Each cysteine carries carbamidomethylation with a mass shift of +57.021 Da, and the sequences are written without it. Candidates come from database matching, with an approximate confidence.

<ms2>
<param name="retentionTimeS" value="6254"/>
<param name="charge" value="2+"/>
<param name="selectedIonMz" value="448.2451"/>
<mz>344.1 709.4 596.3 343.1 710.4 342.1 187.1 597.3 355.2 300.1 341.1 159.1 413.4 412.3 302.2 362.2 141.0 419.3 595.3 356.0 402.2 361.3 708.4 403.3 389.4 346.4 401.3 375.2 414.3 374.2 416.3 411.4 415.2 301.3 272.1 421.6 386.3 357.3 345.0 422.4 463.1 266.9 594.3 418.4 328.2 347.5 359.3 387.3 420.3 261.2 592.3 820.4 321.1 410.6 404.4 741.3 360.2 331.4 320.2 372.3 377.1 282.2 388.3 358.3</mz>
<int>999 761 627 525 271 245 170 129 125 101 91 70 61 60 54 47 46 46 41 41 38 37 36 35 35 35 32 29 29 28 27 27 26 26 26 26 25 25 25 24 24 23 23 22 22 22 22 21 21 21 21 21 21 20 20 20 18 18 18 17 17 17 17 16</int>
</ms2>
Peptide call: GEIFFFK[Label:13C(6)15N(2)] [98%]
Mods: a heavy SILAC label on K7
Chemical formula: C40[13C]6H62N6[15N]2O10
Theoretical neutral mass: 894.4731 Da
Measured neutral mass: 894.476 Da
Stretches of unproven order: G1-E2
Peak assignments:
159.1,a2+
187.1,b2+
272.1,a3+
300.1,b3+
302.2,y2+
355.2,y5++
594.3,b5+
596.3,y4+
597.3,y4+ isotope
709.4,y5+
710.4,y5+ isotope
741.3,b6+
820.4,y6-H2O+

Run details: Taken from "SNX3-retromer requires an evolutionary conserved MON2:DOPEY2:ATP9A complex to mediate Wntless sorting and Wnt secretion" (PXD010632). The sample was sourced from Homo sapiens. The sample: strain: RPE-1; material: cell lysate; extract: GFP nanotrap immunoprecipitation; silac channels: GFP (light), GFP-SNX3 (medium), GFP-SNX12 (heavy). The digesting enzyme was trypsin. Acquisition details: instrument LTQ Orbitrap Velos, fragmentation CID. The fragment scans are low resolution (about ±0.5 m/z).